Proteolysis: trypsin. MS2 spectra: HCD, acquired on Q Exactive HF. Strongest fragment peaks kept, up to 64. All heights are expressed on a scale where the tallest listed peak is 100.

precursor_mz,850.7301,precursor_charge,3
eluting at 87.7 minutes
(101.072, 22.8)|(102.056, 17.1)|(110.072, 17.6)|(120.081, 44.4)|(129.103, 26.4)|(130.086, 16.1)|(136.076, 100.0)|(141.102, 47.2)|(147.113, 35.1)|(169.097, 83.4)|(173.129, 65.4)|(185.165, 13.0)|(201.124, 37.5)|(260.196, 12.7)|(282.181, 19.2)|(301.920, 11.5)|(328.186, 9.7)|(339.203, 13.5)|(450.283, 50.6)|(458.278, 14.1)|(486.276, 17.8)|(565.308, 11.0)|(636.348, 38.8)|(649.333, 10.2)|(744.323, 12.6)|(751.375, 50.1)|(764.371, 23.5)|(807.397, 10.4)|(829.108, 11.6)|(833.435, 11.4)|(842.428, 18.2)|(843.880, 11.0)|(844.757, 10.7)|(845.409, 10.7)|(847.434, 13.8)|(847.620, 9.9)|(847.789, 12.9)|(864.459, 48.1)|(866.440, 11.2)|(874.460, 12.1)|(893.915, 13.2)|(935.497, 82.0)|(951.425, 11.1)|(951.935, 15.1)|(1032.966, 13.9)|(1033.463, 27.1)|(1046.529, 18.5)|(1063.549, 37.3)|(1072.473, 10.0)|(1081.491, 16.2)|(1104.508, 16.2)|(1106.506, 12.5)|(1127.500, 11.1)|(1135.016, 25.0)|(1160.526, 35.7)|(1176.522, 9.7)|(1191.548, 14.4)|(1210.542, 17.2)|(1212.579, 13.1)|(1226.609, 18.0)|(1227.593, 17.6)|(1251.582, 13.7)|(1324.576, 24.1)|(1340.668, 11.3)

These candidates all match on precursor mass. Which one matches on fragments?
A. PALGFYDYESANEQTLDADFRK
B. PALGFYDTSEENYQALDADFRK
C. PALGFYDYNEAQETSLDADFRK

(B)
Matched b and y ions stand at 18 for A, 25 for B and 18 for C.

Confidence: 0.99
Labelled peaks: 101.072: immonium Q; 102.056: immonium E; 120.081: immonium F; 129.103: y1-H2O; 130.086: y1-NH3; 136.076: immonium Y; 141.102: a2; 147.113: y1; 169.097: b2; 282.181: b3; 339.203: b4; 450.283: y3; 458.278: a5; 486.276: b5; 565.308: y4; 636.348: y5; 649.333: b6; 751.375: y6; 764.371: b7; 847.434: y7-NH3; 864.459: y7; 893.915: y15^2; 935.497: y8; 951.425: y16^2; 951.935: y16^2 isotope; 1032.966: y17^2; 1033.463: y17^2 isotope; 1046.529: y9-NH3; 1063.549: y9; 1081.491: b10; 1106.506: y18^2; 1135.016: y19^2; 1191.548: y20^2; 1210.542: b11; 1226.609: y10; 1324.576: b12; 1340.668: y11